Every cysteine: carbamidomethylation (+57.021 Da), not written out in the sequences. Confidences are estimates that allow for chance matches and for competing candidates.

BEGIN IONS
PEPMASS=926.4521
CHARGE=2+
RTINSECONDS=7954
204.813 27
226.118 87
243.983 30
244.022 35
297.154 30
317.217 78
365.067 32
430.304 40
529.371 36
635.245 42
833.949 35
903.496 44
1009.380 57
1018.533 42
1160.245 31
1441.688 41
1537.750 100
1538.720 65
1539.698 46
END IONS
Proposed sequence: ADKPSGMFDMQDVLGLK, high
Calculated monoisotopic mass: 1850.8907 Da
Precursor error: -0.5 ppm
Cleavages seen: 6 of 16
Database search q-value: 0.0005
Protein match: 4-hydroxy-tetrahydrodipicolinate reductase (dapB, Q1LJ29)
Protein positions: 249-265
Annotation:
m/z 297.15: b3-18
m/z 317.22: y3
m/z 430.30: y4
m/z 529.37: y5
m/z 903.50: y8
m/z 1018.53: y9
m/z 1537.75: y14

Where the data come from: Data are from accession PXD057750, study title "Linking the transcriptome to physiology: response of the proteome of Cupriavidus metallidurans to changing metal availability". Source organism: Cupriavidus metallidurans CH34. Sample details: medium: Tris-buffered mineral salt medium with sodium gluconate. Proteolytic enzyme: trypsin. Instrument: Orbitrap Exploris 480 (fragmentation by HCD).